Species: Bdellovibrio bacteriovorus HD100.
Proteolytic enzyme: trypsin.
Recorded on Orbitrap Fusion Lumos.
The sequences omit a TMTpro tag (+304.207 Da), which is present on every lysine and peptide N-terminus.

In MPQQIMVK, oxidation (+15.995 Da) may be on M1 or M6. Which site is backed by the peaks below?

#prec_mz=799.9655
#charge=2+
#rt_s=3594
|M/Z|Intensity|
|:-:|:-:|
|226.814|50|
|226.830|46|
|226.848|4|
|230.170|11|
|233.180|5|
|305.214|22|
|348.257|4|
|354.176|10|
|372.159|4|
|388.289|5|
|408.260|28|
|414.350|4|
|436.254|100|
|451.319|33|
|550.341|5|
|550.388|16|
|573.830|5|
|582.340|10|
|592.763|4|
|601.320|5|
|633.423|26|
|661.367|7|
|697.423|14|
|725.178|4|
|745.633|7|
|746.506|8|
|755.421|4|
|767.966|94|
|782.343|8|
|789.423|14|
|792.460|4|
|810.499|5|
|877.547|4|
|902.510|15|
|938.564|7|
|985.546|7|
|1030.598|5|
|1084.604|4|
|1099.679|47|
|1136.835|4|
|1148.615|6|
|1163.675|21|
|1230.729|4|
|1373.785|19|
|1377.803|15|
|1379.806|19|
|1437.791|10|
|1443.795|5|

Agreement with b1 at 436.254, b5 at 902.510 and y7 at 1163.675 is found for M6 but not for M1. The modification sits at M6, so the peptide is MPQQIM[Oxidation]VK.

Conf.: 99%
Peaks accounted for: y1 (451.319) | y2 (550.388) | y3 (697.423) | y4 (810.499) | y5 (938.564) | y7 (1163.675) | y7^2 (582.340) | b1 (436.254) | b3 (661.367) | b4 (789.423) | b5 (902.510) | b7 (1148.615) | y3-CH4SO (633.423) | y4-CH4SO (746.506) | y7-CH4SO (1099.679) | y7-CH4SO^2 (550.341) | y7-NH3^2 (573.830) | b6-CH4SO (985.546) | a1 (408.260) | parent-CH4SO^2 (767.966) | int(PQQ) (354.176) | tag ion (305.214)